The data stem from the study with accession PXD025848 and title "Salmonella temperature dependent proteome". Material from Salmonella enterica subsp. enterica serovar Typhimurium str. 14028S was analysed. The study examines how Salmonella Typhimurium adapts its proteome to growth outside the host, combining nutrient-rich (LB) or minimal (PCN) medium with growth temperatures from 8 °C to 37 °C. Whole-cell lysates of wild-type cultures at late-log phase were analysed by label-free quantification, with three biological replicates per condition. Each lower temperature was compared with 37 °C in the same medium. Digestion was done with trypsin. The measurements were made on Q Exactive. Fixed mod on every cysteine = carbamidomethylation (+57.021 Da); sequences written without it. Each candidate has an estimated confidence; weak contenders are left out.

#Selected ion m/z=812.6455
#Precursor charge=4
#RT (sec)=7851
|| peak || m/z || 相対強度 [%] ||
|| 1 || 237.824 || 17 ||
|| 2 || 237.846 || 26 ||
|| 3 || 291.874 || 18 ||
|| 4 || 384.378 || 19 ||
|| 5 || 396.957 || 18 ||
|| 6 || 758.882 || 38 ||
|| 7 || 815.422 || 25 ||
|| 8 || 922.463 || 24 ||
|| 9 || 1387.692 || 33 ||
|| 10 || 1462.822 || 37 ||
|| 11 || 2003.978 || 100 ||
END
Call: EAEVKELAGWMCDVLDNINDEATIERVK
Confidence: weak
Other possibilities: none
Peaks accounted for:
- y13^2+, 758.882
- y14^2+, 815.422
- y16^2+, 922.463
- y17, 2003.978